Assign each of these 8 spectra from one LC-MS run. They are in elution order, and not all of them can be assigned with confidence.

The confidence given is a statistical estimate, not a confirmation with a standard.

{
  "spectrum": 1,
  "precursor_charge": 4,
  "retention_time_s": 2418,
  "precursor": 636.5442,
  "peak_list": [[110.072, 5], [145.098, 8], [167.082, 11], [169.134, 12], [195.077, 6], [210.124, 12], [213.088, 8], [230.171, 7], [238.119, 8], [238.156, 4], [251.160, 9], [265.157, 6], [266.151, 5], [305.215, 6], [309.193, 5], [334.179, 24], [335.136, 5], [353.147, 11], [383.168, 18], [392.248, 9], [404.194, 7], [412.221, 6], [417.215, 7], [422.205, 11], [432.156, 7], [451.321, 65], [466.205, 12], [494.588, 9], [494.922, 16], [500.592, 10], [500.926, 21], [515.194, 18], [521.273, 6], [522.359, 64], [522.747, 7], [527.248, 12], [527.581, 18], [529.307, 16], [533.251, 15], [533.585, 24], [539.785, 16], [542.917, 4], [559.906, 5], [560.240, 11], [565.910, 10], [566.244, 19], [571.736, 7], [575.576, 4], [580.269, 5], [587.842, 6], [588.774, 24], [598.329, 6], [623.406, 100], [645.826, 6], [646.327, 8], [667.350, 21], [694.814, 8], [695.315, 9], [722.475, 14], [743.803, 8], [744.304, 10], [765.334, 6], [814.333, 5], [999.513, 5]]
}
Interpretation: (tmtpro)-SHS(ph)S(ph)PSLNPDAS(ph)PVTAK(tmtpro) (high, 90%) / (tmtpro)-SHS(ph)S(ph)PS(ph)LNPDASPVTAK(tmtpro) (very low, 5%)
Localization is not certain.
Modified residues: a TMTpro tag on the N-terminus, phosphorylation on S3, phosphorylation on S4, phosphorylation on S12 and a TMTpro tag on K17
Calculated monoisotopic mass: 2542.1404 Da
Species: Mus musculus
Peaks accounted for (first sequence):
451.321,y1 +K(tmtpro)
522.359,y2 +A
623.406,y3 +T
722.475,y4 +V
392.248,b1 +(tmtpro)-S
529.307,b2 +H
265.157,b2 2+
432.156,b4 2+ +S(ph)S(ph)
743.803,b10 2+
598.329,b3-H3PO4
765.334,b4-H3PO4
383.168,b4-H3PO4 2+
515.194,b6-H2O 2+
571.736,b7-H2O 2+
588.774,b8-H3PO4 2+
694.814,b10-H3PO4 2+
213.088,internal PD
412.221,internal PSLN
110.072,immonium H
305.215,cleaved tag
695.315,b10-H3PO4 2+ M+1
744.304,b10 2+ M+1

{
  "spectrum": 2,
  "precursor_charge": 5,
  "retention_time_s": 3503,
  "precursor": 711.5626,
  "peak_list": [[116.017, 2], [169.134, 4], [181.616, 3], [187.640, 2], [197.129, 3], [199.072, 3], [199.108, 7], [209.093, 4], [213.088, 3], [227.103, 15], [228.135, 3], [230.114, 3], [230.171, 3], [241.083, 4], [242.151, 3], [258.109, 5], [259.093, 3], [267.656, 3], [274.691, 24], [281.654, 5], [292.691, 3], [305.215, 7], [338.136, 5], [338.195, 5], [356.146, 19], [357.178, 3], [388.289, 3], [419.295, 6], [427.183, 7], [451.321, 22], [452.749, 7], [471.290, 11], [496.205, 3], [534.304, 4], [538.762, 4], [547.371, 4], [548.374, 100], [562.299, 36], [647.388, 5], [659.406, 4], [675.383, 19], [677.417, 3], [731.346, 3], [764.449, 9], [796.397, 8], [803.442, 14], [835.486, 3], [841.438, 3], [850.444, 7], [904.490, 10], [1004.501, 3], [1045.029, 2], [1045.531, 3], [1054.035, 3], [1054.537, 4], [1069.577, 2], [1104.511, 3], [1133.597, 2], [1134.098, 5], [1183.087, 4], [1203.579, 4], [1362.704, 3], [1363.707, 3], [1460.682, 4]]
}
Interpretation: (tmtpro)-PC(cam)LQTPVTSERGS(ph)PIVQEPEEASEPK(tmtpro) (moderate, 75%) / (tmtpro)-PC(cam)LQTPVTS(ph)ERGSPIVQEPEEASEPK(tmtpro) (very low, 15%) / (tmtpro)-PC(cam)LQTPVT(ph)SERGSPIVQEPEEASEPK(tmtpro) (very low, 10%)
Localization is not certain.
Species: Mus musculus
Peaks accounted for (first sequence):
451.321,y1 +K(tmtpro)
548.374,y2 +P
274.691,y2 2+
677.417,y3 +E
764.449,y4 +S
835.486,y5 +A
562.299,b2 +(tmtpro)-PC(cam)
675.383,b3 +L
803.442,b4 +Q
904.490,b5 +T
1004.501,b15 2+
1054.035,b16 2+ +V
659.406,y3-H2O
850.444,b13-H3PO4 2+
1045.029,b16-H2O 2+
1045.531,b16-NH3 2+
1133.597,b18-H3PO4 2+
534.304,a2
647.388,a3
169.134,internal PV-CO
197.129,internal PV
199.108,internal TP
209.093,internal EP-H2O
227.103,internal EP
228.135,internal VQ
230.114,internal QT
241.083,internal EE-H2O
242.151,internal LQ
258.109,internal QE
259.093,internal EE
338.136,internal EPE-H2O
356.146,internal EPE
357.178,internal VQE
427.183,internal PEEA
305.215,cleaved tag
1054.537,b16 2+ M+1
1134.098,b18-H3PO4 2+ M+1

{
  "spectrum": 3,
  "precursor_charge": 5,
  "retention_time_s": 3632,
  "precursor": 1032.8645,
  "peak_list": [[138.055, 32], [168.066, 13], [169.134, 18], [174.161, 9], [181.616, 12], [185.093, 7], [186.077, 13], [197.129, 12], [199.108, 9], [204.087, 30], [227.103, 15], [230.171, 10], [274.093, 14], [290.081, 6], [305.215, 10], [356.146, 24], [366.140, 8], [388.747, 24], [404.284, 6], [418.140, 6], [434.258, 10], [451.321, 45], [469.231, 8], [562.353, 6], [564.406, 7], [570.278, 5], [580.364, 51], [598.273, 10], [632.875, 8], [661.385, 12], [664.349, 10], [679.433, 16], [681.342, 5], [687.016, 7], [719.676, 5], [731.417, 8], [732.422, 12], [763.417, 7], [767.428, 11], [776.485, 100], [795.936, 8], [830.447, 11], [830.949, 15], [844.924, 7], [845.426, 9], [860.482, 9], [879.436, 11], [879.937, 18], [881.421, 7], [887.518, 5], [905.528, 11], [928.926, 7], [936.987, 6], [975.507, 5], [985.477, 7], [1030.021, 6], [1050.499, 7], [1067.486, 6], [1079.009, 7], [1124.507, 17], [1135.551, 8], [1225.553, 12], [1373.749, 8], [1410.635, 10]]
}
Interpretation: (tmtpro)-ETEVS(ph)K(tmtpro)GS(ph)AES(ph)PDEGITTTEGEGEC(cam)EQTPEELEPVEK(tmtpro) (low, 40%) / (tmtpro)-ETEVS(ph)K(tmtpro)GS(ph)AESPDEGITTTEGEGEC(cam)EQT(ph)PEELEPVEK(tmtpro) (very low, 15%) / (tmtpro)-ETEVS(ph)K(tmtpro)GSAES(ph)PDEGITTTEGEGEC(cam)EQT(ph)PEELEPVEK(tmtpro) (very low, 10%)
Localization is not certain.
Peaks accounted for (first sequence):
451.321,y1 +K(tmtpro)
580.364,y2 +E
679.433,y3 +V
776.485,y4 +P
388.747,y4 2+
905.528,y5 +E
1373.749,y9
434.258,b1 +(tmtpro)-E
664.349,b3 +TE
763.417,b4 +V
562.353,y2-H2O
887.518,y5-H2O
632.875,b6-H3PO4 2+
661.385,b7-H3PO4 2+
844.924,b10-H3PO4 2+
356.146,internal PEE
418.140,internal C(cam)EQ
469.231,internal PEEL
598.273,internal PEELE
305.215,cleaved tag
845.426,b10-H3PO4 2+ M+1

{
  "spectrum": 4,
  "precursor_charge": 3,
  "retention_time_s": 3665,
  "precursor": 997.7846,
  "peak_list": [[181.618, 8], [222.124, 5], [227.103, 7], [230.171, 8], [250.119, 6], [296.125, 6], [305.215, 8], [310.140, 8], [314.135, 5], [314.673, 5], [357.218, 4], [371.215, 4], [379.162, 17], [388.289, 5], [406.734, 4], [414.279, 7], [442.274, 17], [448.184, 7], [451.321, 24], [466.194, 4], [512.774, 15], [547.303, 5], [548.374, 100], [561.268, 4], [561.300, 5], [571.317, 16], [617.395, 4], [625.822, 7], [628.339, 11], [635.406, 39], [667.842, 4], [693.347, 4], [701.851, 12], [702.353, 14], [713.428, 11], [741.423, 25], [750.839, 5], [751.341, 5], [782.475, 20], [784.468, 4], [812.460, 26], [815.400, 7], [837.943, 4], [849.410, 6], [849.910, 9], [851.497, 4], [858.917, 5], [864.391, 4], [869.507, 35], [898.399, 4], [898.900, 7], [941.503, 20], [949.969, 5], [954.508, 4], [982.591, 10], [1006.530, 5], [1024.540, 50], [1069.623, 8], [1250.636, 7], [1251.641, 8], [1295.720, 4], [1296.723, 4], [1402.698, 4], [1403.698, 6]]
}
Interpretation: (tmtpro)-HEGLAET(ph)PET(ph)S(ph)PESLSFSPK(tmtpro) (very high, 98%)
Modified residues: a TMTpro tag on the N-terminus, phosphorylation on T7, phosphorylation on T10, phosphorylation on S11 and a TMTpro tag on K20
Calculated monoisotopic mass: 2990.3250 Da
Species: Mus musculus
Peaks accounted for:
451.321,y1 +K(tmtpro)
548.374,y2 +P
635.406,y3 +S
782.475,y4 +F
869.507,y5 +S
982.591,y6 +L
1069.623,y7 +S
1295.720,y9 +PE
442.274,b1 +(tmtpro)-H
571.317,b2 +E
628.339,b3 +G
314.673,b3 2+
741.423,b4 +L
371.215,b4 2+
812.460,b5 +A
406.734,b5 2+
941.503,b6 +E
617.395,y3-H2O
851.497,y5-H2O
1024.540,b7-H3PO4
512.774,b7-H3PO4 2+
561.300,b8-H3PO4 2+
1250.636,b9-H3PO4
625.822,b9-H3PO4 2+
414.279,a1
713.428,a4
784.468,a5
227.103,internal PE
296.125,internal PES-H2O
314.135,internal PES
305.215,cleaved tag
1251.641,b9-H3PO4 M+1
1296.723,y9 M+1

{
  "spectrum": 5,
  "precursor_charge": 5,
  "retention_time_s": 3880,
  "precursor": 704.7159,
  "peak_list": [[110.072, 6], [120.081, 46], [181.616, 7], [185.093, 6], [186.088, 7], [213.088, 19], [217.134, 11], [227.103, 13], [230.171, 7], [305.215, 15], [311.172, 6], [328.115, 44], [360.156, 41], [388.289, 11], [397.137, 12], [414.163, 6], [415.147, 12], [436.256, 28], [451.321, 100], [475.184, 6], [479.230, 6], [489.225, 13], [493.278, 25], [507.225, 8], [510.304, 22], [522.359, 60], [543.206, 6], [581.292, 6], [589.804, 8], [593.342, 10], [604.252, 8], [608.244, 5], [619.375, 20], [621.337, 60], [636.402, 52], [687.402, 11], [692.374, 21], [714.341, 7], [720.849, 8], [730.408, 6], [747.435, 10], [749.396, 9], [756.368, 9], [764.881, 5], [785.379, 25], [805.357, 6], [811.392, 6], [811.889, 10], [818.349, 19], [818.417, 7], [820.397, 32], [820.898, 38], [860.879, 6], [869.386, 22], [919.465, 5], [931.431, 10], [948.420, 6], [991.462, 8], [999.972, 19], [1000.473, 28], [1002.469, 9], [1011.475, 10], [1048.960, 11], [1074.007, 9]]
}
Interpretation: (tmtpro)-MGQAGS(ph)T(ph)ISN(deam)SHAQPFDFPDDSQNAK(tmtpro) (moderate, 80%) / (tmtpro)-MGQAGS(ph)T(ph)ISNSHAQ(deam)PFDFPDDSQNAK(tmtpro) (very low, 5%)
Species: Mus musculus
Peaks accounted for (first sequence):
451.321,y1 +K(tmtpro)
522.359,y2 +A
636.402,y3 +N
589.804,y8 2+
720.849,y10 2+ +DF
436.256,b1 +(tmtpro)-M
493.278,b2 +G
621.337,b3 +Q
692.374,b4 +A
749.396,b5 +G
619.375,y3-NH3
747.435,y4-NH3
581.292,y8-NH3 2+
785.379,y11-H2O 2+
1002.469,y15-NH3 2+
818.417,b6-H3PO4
805.357,b13-H3PO4 2+
869.386,b14-H3PO4 2+
1048.960,b17-H3PO4 2+
593.342,a3
185.093,internal PD-CO
186.088,internal GQ
213.088,internal PD
328.115,internal PDD
360.156,internal PFD
415.147,internal PDDS
475.184,internal DFPD
507.225,internal PFDF
543.206,internal PDDSQ
110.072,immonium H
120.081,immonium F
305.215,cleaved tag

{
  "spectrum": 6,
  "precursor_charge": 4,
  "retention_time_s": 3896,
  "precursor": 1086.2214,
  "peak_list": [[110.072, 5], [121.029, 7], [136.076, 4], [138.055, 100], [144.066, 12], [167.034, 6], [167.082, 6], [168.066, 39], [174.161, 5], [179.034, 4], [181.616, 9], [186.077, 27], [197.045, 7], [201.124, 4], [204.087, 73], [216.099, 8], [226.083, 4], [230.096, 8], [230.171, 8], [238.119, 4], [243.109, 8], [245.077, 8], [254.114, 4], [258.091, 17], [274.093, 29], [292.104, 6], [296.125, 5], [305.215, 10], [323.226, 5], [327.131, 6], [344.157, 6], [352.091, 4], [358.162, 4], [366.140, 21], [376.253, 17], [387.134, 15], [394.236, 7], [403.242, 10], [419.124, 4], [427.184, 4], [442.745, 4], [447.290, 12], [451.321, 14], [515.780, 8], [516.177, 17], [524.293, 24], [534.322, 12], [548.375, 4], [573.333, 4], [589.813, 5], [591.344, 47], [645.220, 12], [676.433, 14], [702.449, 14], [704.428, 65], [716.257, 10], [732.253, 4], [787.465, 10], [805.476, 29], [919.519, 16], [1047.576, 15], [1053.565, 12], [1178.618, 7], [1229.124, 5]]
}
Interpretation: (tmtpro)-AASGITNQMSIDELSPC(cam)EEEAPSS(ph)PAEDEHNQNGNLD with an M+1 precursor (low, 40%) / (tmtpro)-AASGITNQMSIDELS(ph)PC(cam)EEEAPSSPAEDEHNQNGNLD with an M+1 precursor (very low, 25%) / (tmtpro)-AASGITNQMSIDELSPC(cam)EEEAPS(ph)SPAEDEHNQNGNLD with an M+1 precursor (very low, 10%) / (tmtpro)-AASGITNQMS(ph)IDELSPC(cam)EEEAPSSPAEDEHNQNGNLD with an M+1 precursor (very low, 10%)
Localization is not certain.
Species: Mus musculus
Peaks accounted for (first sequence):
376.253,b1 +(tmtpro)-A
447.290,b2 +A
534.322,b3 +S
591.344,b4 +G
704.428,b5 +I
805.476,b6 +T
919.519,b7 +N
1047.576,b8 +Q
1178.618,b9 +M
573.333,b4-H2O
787.465,b6-H2O
676.433,a5
216.099,internal ASG
344.157,internal TNQ
352.091,internal PSS(ph)
358.162,internal IDE
387.134,internal PC(cam)E
419.124,internal C(cam)EE
427.184,internal EEAP
516.177,internal PC(cam)EE
645.220,internal PC(cam)EEE
716.257,internal PC(cam)EEEA
110.072,immonium H
305.215,cleaved tag

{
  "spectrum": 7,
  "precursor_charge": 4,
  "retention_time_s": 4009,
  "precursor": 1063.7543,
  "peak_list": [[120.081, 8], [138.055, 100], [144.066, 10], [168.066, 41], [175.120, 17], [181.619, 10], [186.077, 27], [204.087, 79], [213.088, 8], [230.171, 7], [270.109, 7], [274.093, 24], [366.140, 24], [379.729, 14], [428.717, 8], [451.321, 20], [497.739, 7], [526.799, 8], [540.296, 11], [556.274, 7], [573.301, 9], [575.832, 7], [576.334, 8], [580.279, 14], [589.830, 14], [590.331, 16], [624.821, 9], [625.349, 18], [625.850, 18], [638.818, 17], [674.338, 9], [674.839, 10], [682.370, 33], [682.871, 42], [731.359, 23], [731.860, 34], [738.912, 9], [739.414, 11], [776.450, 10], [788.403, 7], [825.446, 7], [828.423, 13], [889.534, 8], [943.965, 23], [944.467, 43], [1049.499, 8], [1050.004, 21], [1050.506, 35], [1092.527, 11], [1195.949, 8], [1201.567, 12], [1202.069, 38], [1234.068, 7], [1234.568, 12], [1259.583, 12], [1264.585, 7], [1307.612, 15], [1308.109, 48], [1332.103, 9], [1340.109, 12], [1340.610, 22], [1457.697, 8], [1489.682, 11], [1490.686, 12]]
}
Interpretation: (tmtpro)-RLSDS(ph)SFVANLPN(deam)GYM(ox)PDLQRPESSSSSPASPATER (moderate, 65%) / (tmtpro)-RLS(ph)DSSFVANLPNGYM(ox)PDLQRPESSSSSPASPATER with an M+1 precursor (very low, 10%) / (tmtpro)-RLSDS(ph)SFVAN(deam)LPNGYM(ox)PDLQRPESSSSSPASPATER (very low, 10%)
Species: Mus musculus
Peaks accounted for (first sequence):
175.120,y1 +R
573.301,y5
828.423,y8 +PAS
1489.682,y15
943.965,y18 2+ +LQR
1050.004,y20 2+ +PD
638.818,b8 2+
674.338,b9 2+ +A
1259.583,b32 3+
556.274,y5-NH3
379.729,b4-H2O 2+
540.296,b7-H3PO4 2+
580.279,b7-H2O 2+
589.830,b8-H3PO4 2+
625.349,b9-H3PO4 2+
682.370,b10-H3PO4 2+
738.912,b11-H3PO4 2+
270.109,internal PN(deam)G
120.081,immonium F
590.331,b8-H3PO4 2+ M+1
625.850,b9-H3PO4 2+ M+1
674.839,b9 2+ M+1
682.871,b10-H3PO4 2+ M+1
739.414,b11-H3PO4 2+ M+1
944.467,y18 2+ M+1
1050.506,y20 2+ M+1
1490.686,y15 M+1

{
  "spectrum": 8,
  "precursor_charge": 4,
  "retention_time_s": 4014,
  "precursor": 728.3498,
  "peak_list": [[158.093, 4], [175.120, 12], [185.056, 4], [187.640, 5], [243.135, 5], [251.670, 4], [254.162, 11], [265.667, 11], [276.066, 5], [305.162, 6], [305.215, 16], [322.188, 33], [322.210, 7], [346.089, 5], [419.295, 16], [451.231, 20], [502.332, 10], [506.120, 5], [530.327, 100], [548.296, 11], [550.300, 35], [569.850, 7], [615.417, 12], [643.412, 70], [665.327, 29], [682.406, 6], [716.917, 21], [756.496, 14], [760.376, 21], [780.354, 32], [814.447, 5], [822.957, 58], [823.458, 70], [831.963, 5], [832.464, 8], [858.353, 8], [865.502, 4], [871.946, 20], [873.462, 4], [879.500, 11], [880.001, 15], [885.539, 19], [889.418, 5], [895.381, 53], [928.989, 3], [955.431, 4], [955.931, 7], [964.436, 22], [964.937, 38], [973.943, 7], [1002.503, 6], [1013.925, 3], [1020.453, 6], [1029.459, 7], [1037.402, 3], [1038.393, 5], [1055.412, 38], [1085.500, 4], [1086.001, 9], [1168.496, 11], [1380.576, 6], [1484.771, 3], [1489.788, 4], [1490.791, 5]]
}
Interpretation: (tmtpro)-PQILEPRPQS(ph)PDLC(cam)DDDVEFR (very high, 99%)
Modified residues: a TMTpro tag on the N-terminus, phosphorylation on S10 and carbamidomethylation on C14
Calculated monoisotopic mass: 2909.3591 Da
Species: Mus musculus
Peaks accounted for:
175.120,y1 +R
322.188,y2 +F
451.231,y3 +E
550.300,y4 +V
665.327,y5 +D
780.354,y6 +D
895.381,y7 +D
1055.412,y8 +C(cam)
1168.496,y9 +L
1380.576,y11 +PD
530.327,b2 +(tmtpro)-PQ
643.412,b3 +I
756.496,b4 +L
885.539,b5 +E
569.850,b7 2+ +PR
682.406,b9 2+ +PQ
871.946,b12 2+ +S(ph)PD
158.093,y1-NH3
305.162,y2-NH3
1037.402,y8-H2O
1038.393,y8-NH3
964.436,y16-H3PO4 2+
1085.500,y18-H3PO4 2+
716.917,b10-H3PO4 2+
822.957,b12-H3PO4 2+
879.500,b13-H3PO4 2+
502.332,a2
615.417,a3
243.135,internal LE
254.162,internal PR
276.066,internal C(cam)D
346.089,internal DDD
506.120,internal C(cam)DDD
305.215,cleaved tag
823.458,b12-H3PO4 2+ M+1
880.001,b13-H3PO4 2+ M+1
964.937,y16-H3PO4 2+ M+1
1086.001,y18-H3PO4 2+ M+1

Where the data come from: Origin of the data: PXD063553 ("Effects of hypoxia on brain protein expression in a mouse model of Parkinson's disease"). Derived from Mus musculus. Recorded for this sample: strain: C57BL/6J; material: substantia nigra; extract: phosphopeptide enrichment (Fe-NTA); method: TMTpro multiplex, Orbitrap LC-MS/MS; mixed conditions: alpha-synuclein monomer or preformed fibril injection, normoxia (21% oxygen) or hypoxia (11% oxygen). Digestion was done with trypsin. The experiment used HCD for fragmentation.